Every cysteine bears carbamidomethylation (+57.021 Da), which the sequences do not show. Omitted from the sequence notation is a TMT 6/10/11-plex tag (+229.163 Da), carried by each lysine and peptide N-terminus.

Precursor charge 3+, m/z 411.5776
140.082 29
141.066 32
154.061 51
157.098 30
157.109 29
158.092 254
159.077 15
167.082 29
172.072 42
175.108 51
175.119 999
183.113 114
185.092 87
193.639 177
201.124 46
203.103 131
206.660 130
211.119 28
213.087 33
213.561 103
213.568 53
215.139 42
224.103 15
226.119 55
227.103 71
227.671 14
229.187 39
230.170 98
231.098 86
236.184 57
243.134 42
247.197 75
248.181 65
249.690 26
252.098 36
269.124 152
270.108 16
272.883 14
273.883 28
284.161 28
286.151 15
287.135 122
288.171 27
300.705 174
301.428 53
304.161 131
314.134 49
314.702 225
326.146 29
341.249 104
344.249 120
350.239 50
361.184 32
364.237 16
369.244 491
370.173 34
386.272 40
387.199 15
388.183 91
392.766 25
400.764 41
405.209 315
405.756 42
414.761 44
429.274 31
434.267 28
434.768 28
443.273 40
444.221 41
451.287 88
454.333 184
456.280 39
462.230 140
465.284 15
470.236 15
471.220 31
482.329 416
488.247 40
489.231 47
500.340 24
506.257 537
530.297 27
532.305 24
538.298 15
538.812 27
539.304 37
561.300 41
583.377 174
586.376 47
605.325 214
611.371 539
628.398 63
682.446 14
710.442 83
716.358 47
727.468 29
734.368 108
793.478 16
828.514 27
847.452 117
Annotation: [(175.119, "y1 +R"), (304.161, "y2 +E"), (405.209, "y3 +T"), (506.257, "y4 +T"), (605.325, "y5 +V"), (734.368, "y6 +E"), (847.452, "y7 +L"), (386.272, "b1 +R"), (193.639, "b1 2+"), (628.398, "b3 +LE"), (314.702, "b3 2+"), (727.468, "b4 +V"), (364.237, "b4 2+"), (828.514, "b5 +T"), (414.761, "b5 2+"), (465.284, "b6 2+ +T"), (157.109, "y1-H2O"), (158.092, "y1-NH3"), (286.151, "y2-H2O"), (287.135, "y2-NH3"), (387.199, "y3-H2O"), (388.183, "y3-NH3"), (488.247, "y4-H2O"), (489.231, "y4-NH3"), (716.358, "y6-H2O"), (482.329, "b2-NH3"), (611.371, "b3-NH3"), (710.442, "b4-NH3"), (405.756, "b5-H2O 2+"), (456.280, "b6-H2O 2+"), (175.108, "internal-TT-CO"), (183.113, "internal-VT-H2O"), (185.092, "internal-TT-H2O"), (201.124, "internal-VT"), (203.103, "internal-TT"), (213.087, "internal-TE-H2O"), (215.139, "internal-LE-CO"), (231.098, "internal-TE"), (243.134, "internal-LE"), (230.170, "cleaved tag")]
Rank 1: RLEVTTER, probability 99%
Modifications: only the fixed ones
Matched intensity: 61%
Source protein: Tenascin-R (Tnr, Q8BYI9)
Position in protein: 32-39
Organism: Mus musculus
Precursor neutral mass: 1231.711 Da
Peptide ends: one end was not made by the enzyme
Order not fixed by the main ion series: none

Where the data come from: The sample analysed here came from Mus musculus. Protein cleavage by trypsin. Acquisition: HCD on Q Exactive HF.